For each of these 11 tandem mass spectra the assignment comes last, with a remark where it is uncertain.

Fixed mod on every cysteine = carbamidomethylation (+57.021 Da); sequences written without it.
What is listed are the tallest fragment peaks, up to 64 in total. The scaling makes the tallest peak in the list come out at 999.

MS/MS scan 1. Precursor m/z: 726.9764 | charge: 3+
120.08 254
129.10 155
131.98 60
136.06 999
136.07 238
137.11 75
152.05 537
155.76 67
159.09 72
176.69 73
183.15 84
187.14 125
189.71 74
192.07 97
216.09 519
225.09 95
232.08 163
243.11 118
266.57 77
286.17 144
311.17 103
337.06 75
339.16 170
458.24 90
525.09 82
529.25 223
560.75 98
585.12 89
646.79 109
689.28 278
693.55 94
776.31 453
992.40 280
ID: unidentified

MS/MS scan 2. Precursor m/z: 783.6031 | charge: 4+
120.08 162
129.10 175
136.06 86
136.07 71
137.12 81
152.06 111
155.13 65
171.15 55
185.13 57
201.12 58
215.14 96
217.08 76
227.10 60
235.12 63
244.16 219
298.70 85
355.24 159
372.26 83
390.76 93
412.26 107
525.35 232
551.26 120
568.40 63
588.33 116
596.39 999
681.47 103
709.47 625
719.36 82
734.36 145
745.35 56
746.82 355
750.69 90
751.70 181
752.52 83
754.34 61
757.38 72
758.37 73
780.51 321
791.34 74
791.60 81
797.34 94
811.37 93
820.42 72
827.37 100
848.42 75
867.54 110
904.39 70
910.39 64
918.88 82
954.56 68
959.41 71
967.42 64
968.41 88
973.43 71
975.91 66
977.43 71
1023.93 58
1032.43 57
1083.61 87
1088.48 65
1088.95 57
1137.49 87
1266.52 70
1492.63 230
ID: RLAALALASSENS(ph)SSTPEECEEMSEKPK
Conf.: weak, 40%
Also possible: RLAALALASSENSS(ph)STPEECEEMSEKPK (very weak, 30%); RLAALALASSENSSS(ph)TPEECEEMSEKPK (very weak, 20%); RLAALALASSENSSST(ph)PEECEEMSEKPK (very weak, 5%)
Too few site-determining ions to place the modification firmly.
Fragment matches (best match): 129.10 (y1-H2O+), 185.13 (int(LA)), 217.08 (int(SE)), 227.10 (int(PE)), 244.16 (y2+), 298.70 (b6++), 355.24 (b7++), 372.26 (y3+), 390.76 (b8++), 412.26 (b4+), 525.35 (b5+), 568.40 (a6+), 588.33 (y5+), 596.39 (b6+), 681.47 (a7+), 709.47 (b7+), 719.36 (y6+), 746.82 (y12++), 752.52 (a8+), 780.51 (b8+), 797.34 (y13++), 811.37 (b16-H2O++), 848.42 (y7+), 867.54 (b9+), 918.88 (y16-H3PO4++), 954.56 (b10+), 975.91 (y17-H3PO4++), 1083.61 (b11+), 1137.49 (y9+), 1266.52 (y10+), 1492.63 (y12+)

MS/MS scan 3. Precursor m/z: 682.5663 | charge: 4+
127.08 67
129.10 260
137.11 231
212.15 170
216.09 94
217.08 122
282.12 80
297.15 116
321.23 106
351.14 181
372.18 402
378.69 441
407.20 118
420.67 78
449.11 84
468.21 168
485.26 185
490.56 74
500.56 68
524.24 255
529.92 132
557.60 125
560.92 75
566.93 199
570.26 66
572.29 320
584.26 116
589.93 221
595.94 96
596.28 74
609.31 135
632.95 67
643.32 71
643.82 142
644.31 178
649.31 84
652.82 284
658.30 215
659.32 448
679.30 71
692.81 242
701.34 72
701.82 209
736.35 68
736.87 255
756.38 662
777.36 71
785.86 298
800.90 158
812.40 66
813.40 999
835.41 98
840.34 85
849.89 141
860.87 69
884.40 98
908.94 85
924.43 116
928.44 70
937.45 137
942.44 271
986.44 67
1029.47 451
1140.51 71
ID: GSHS(ph)PQR(+10)PQLHSPAQSEGPSSLCGK(+8)
Conf.: strong, 95%
Also possible: none in contention
Modified residues: phosphorylation on S4, a heavy SILAC label on R7 and a heavy SILAC label on K25
Precursor mass error: +0.4 ppm
Order taken from the database: G1-H3, P5-R7, P8-H11, G24-K25
Fragment matches: 137.11 (y1-H2O+), 212.15 (y2+), 217.08 (int(SE)), 282.12 (b3+), 297.15 (int(PAQ)), 351.14 (b4-H3PO4+), 372.18 (y3+), 378.69 (y7++), 407.20 (y8++), 420.67 (b7++), 449.11 (b4+), 468.21 (b12+++), 485.26 (y4+), 500.56 (b13+++), 524.24 (b14+++), 566.93 (b15+++), 570.26 (y11-H2O++), 572.29 (y5+), 595.94 (b16+++), 596.28 (b16+++ iso1), 609.31 (b11-H3PO4++), 652.82 (b12-H3PO4++), 658.30 (b11++), 659.32 (y6+), 692.81 (b12-H2O++), 701.34 (b13-H3PO4++), 701.82 (b12++), 736.87 (b14-H3PO4++), 756.38 (y7+), 785.86 (b14++), 800.90 (b15-H3PO4++), 813.40 (y8+), 840.34 (b7+), 849.89 (b15++), 884.40 (b16-H2O++), 908.94 (b17-H3PO4++), 924.43 (y9-H2O+), 937.45 (b18-H3PO4++), 942.44 (y9+), 986.44 (b18++), 1029.47 (y10+), 1140.51 (y11-NH3+)

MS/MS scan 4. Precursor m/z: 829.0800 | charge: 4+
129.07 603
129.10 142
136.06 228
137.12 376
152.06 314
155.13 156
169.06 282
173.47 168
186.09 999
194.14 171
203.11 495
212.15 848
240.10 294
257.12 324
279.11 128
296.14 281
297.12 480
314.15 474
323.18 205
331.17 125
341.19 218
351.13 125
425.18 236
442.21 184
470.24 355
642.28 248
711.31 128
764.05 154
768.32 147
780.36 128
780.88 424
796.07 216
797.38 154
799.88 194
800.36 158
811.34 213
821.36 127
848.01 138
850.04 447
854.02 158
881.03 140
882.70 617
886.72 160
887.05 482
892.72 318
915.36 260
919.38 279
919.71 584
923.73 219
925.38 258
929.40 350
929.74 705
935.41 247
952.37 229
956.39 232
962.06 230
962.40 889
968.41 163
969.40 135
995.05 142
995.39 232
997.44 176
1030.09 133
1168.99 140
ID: no reliable match

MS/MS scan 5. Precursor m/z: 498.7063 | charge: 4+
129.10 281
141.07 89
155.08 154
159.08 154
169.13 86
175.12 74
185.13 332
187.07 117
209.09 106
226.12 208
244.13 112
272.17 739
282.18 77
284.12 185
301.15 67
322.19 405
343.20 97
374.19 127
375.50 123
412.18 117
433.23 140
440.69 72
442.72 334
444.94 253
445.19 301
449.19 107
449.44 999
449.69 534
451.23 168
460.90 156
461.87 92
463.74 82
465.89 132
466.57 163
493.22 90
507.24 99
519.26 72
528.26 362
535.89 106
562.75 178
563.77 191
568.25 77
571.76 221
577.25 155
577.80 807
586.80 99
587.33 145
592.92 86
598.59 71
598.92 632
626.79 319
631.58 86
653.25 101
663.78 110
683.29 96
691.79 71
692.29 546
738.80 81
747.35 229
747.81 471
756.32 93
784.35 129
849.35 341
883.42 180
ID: VPGEQGS(ph)DEEHCK(+8)EHR(+10)
Conf.: very strong, 99%
Also possible: none in contention
Modified residues: phosphorylation on S7, a heavy SILAC label on K13 and a heavy SILAC label on R16
Precursor mass error: +0.1 ppm
Order taken from the database: P2-D8
Fragment matches: 169.13 (a2+), 185.13 (y1+), 226.12 (y3++), 284.12 (int(PGE)), 322.19 (y2+), 374.19 (y5++), 412.18 (int(PGEQ)), 442.72 (y6++), 451.23 (y3+), 507.24 (y7++), 562.75 (y8-H2O++), 571.76 (y8++), 587.33 (y4+), 631.58 (y15+++), 663.78 (y10-H3PO4++), 692.29 (y11-H3PO4++), 756.32 (y12-H3PO4++), 849.35 (y14-H3PO4++)

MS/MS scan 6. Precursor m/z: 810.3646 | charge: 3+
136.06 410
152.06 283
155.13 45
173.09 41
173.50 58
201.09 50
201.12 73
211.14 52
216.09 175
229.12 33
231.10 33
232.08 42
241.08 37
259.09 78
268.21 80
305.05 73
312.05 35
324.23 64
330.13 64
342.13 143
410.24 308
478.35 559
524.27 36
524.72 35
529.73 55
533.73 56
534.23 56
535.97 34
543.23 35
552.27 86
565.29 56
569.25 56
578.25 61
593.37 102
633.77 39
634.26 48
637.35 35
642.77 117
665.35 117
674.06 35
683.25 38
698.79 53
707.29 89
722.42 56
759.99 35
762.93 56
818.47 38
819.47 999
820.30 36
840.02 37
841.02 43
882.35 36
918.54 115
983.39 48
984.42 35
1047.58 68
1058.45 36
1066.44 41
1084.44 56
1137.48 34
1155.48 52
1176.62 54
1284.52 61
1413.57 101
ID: VSGDSS(ph)HTETTAEEVPEDPLLK(+8)
Conf.: very weak, 30%
Also possible: VSGDS(ph)SHTETTAEEVPEDPLLK(+8) (very weak, 25%); VS(ph)GDSSHTETTAEEVPEDPLLK(+8) (very weak, 15%); VSGDSSHTET(ph)TAEEVPEDPLLK(+8) (very weak, 10%)
Too few site-determining ions to place the modification firmly.
Fragment matches (best match): 155.13 (y1+), 173.09 (int(TA)), 201.09 (int(AE)), 201.12 (int(EV-CO)), 211.14 (int(PL)), 229.12 (int(EV)), 231.10 (int(TE)), 241.08 (int(EE-H2O)), 259.09 (int(EE)), 268.21 (y2+), 324.23 (int(PLL)), 330.13 (int(AEE)), 342.13 (int(PED)), 410.24 (y7++), 478.35 (y4+), 552.27 (int(PEDPL)), 578.25 (b12-H3PO4++), 593.37 (y5+), 642.77 (b13-H3PO4++), 665.35 (int(PEDPLL)), 707.29 (b14-H3PO4++), 722.42 (y6+), 819.47 (y7+), 882.35 (b9-H3PO4+), 918.54 (y8+), 1047.58 (y9+), 1084.44 (b11-H3PO4+), 1155.48 (b12-H3PO4+), 1176.62 (y10+), 1284.52 (b13-H3PO4+), 1413.57 (b14-H3PO4+)

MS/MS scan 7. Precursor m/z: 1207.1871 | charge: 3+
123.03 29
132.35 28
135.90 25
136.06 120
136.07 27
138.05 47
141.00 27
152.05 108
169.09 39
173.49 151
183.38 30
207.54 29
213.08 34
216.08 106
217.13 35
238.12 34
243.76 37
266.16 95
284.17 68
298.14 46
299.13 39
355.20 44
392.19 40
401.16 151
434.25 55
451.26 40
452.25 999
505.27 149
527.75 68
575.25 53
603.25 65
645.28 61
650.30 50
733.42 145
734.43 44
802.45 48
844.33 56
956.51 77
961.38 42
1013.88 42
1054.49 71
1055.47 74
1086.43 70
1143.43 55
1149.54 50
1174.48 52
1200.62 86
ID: unassigned

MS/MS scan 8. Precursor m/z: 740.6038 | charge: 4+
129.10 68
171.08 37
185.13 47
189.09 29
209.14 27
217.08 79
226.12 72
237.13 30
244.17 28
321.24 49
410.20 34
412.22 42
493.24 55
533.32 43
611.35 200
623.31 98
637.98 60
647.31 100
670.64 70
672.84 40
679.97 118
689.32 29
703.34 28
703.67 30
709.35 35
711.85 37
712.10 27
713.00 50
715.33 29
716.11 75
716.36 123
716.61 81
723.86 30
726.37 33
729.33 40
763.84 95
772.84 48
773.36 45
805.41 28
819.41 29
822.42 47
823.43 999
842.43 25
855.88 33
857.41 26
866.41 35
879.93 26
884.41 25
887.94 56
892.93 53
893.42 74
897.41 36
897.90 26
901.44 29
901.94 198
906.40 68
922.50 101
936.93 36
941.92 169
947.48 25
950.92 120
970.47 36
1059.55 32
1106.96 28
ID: no reliable match

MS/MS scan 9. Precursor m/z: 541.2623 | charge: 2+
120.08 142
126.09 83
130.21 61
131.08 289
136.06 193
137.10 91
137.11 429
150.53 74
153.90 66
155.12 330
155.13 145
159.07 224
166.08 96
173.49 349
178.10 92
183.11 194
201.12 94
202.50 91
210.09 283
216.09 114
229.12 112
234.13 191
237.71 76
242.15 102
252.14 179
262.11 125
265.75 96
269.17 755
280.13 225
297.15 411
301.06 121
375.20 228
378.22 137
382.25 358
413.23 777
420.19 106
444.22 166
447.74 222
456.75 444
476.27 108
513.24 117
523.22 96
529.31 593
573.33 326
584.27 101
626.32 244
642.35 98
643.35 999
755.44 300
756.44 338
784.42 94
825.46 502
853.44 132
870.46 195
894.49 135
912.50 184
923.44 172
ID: ASS(ph)LNFLNK(+8)
Conf.: very strong, 99%
Also possible: none in contention
Modified residues: phosphorylation on S3 and a heavy SILAC label on K9
Precursor mass error: +0.4 ppm
Order taken from the database: A1-S2, N8-K9
Fragment matches: 120.08 (imm F), 131.08 (a2+), 137.11 (y1-H2O+), 159.07 (b2+), 252.14 (y2-NH3+), 262.11 (int(NF)), 269.17 (y2+), 375.20 (int(LNF)), 382.25 (y3+), 413.23 (y7-H3PO4++), 456.75 (y8-H3PO4++), 529.31 (y4+), 643.35 (y5+), 756.44 (y6+), 825.46 (y7-H3PO4+), 923.44 (y7+)

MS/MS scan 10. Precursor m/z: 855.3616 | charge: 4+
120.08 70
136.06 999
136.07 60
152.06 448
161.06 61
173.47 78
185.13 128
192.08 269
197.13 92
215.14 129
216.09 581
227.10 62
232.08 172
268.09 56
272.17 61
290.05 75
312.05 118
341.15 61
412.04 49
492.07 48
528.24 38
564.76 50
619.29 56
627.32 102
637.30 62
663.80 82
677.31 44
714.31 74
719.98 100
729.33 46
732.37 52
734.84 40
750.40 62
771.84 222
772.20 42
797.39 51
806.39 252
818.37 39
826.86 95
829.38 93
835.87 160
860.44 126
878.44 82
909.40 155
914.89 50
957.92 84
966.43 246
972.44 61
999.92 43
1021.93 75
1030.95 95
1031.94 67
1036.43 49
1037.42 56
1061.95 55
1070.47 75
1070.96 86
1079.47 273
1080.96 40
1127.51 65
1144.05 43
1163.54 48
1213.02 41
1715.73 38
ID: ELEQHIQTS(ph)DPENFQSEER(+10)SDSDVNNDR(+10)
Conf.: moderate, 75%
Also possible: ELEQHIQT(ph)SDPENFQSEER(+10)SDSDVNNDR(+10) (very weak, 25%)
Too few site-determining ions to place the modification firmly.
Fragment matches (best match): 120.08 (imm F), 185.13 (y1+), 215.14 (a2+), 341.15 (int(PEN)), 528.24 (y4+), 619.29 (b5-H2O+), 627.32 (y5+), 637.30 (b5+), 663.80 (y11++), 719.98 (y18+++), 732.37 (b6-H2O+), 771.84 (y13++), 826.86 (y14-H2O++), 829.38 (y7+), 835.87 (y14++), 860.44 (b7-H2O+), 878.44 (b7+), 909.40 (y15++), 957.92 (y16-NH3++), 966.43 (y16++), 1021.93 (y17-H2O++), 1030.95 (y17++), 1070.47 (y18-H2O++), 1070.96 (y18-NH3++), 1079.47 (y18++), 1163.54 (b10-H3PO4+)

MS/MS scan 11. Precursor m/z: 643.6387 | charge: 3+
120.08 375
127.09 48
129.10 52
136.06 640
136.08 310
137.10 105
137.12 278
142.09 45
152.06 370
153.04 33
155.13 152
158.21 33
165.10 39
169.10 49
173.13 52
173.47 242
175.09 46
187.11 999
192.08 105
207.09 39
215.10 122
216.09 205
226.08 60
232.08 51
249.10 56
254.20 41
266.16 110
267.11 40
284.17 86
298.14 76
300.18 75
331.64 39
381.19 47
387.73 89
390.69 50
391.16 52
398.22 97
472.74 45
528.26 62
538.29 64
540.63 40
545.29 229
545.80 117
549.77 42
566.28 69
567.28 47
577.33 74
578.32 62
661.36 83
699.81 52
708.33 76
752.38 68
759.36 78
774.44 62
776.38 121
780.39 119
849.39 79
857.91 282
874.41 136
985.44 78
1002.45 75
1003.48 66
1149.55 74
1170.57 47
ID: DVYK(+8)EHFQDDVFNEK(+8)
Conf.: very strong, 99%
Also possible: none in contention
Modified residues: a heavy SILAC label on K4 and a heavy SILAC label on K15
Precursor mass error: +1.0 ppm
Order taken from the database: D1-V2, E5-H6, D10-V11
Fragment matches: 120.08 (imm F), 136.08 (imm Y), 137.12 (y1-H2O+), 155.13 (y1+), 187.11 (a2+), 215.10 (b2+), 249.10 (int(EH-H2O)), 266.16 (y2-H2O+), 267.11 (int(EH)), 284.17 (y2+), 300.18 (int(YK(+8))), 381.19 (y3-NH3+), 390.69 (b6++), 391.16 (int(FQD)), 398.22 (y3+), 528.26 (b8++), 545.29 (y4+), 566.28 (y9-H2O++), 699.81 (y11-NH3++), 708.33 (y11++), 752.38 (a6+), 759.36 (y6+), 776.38 (y12++), 780.39 (b6+), 849.39 (y13-NH3++), 857.91 (y13++), 874.41 (y7+), 985.44 (y8-NH3+), 1002.45 (y8+), 1149.55 (y9+), 1170.57 (b9+)

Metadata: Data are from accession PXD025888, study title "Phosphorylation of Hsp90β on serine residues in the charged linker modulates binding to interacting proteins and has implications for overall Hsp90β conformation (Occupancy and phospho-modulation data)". The sample analysed here came from Homo sapiens. Which instrument? Orbitrap Fusion.